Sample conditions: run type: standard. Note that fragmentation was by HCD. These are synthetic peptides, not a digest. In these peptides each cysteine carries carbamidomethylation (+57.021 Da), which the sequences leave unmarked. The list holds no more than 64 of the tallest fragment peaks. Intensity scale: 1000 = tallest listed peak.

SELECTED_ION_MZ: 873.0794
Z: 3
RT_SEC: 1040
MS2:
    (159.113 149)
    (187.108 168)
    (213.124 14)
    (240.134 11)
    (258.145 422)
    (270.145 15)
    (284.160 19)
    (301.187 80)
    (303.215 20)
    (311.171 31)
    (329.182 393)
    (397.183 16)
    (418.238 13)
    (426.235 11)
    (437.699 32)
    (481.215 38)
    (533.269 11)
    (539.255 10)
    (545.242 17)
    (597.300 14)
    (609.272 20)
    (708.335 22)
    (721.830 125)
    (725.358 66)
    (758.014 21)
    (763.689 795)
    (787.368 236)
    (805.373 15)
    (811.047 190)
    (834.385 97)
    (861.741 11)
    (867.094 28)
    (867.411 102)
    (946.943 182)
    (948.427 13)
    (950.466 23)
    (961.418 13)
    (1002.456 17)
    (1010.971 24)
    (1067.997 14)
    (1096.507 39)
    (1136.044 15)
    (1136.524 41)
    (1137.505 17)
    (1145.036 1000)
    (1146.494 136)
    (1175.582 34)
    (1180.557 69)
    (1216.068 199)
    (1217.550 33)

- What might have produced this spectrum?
  SVAAPGNQPQPQPQQQSPEDDDRK, 0.99

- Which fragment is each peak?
  a2 = 159.113, b2 = 187.108, b3-H2O = 240.134, b3 = 258.145, a4 = 301.187, y2 = 303.215, b4-H2O = 311.171, b4 = 329.182, int. PGNQ = 397.183, y3 = 418.238, b5 = 426.235, y7++ = 437.699, y8++ = 481.215, y4 = 533.269, y9++ = 545.242, b7 = 597.300, y10++ = 609.272, b8-NH3 = 708.335, y12++ = 721.830, b8 = 725.358, y21+++ = 787.368, y22+++ = 811.047, y14++ = 834.385, precursor-NH3+++ = 867.411, y16++ = 946.943, b10 = 950.466, y8 = 961.418, y17-NH3++ = 1002.456, y17++ = 1010.971, y18++ = 1067.997, y19++ = 1096.507, y20-NH3++ = 1136.524, y20++ = 1145.036, b12 = 1175.582, y21++ = 1180.557, y22++ = 1216.068, y10 = 1217.550